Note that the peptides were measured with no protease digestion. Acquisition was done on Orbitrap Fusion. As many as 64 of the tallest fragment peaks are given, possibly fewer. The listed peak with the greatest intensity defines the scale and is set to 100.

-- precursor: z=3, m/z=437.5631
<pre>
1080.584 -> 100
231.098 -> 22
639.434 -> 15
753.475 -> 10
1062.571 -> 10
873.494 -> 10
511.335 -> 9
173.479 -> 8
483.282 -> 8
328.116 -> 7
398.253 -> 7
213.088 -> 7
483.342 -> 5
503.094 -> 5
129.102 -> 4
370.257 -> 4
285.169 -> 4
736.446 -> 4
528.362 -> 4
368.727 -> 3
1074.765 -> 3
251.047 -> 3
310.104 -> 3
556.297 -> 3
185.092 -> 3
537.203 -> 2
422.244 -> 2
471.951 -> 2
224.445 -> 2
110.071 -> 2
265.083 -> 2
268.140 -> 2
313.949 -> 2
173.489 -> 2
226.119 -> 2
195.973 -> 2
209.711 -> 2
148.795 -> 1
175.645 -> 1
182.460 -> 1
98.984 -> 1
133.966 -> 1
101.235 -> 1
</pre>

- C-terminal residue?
  D = aspartate.

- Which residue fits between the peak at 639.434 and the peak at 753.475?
  For a gap of 114.041, the match is asparagine (N), with residue mass 114.043.

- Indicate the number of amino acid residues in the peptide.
  The peptide is 11 residues long.

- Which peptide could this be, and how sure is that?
  RQILKNPDDPD [secure]

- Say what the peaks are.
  {"y2-H2O+": 213.088, "y2+": 231.098, "b2-NH3+": 268.140, "b2+": 285.169, "y3-H2O+": 328.116, "b6-NH3++": 368.727, "a3+": 370.257, "b3+": 398.253, "b8++": 483.282, "a4+": 483.342, "b4+": 511.335, "b5+": 639.434, "b6-NH3+": 736.446, "b6+": 753.475, "b9-H2O+": 1062.571, "b9+": 1080.584}

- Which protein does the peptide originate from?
  Filaggrin (FLG, P20930), residues 42 to 52.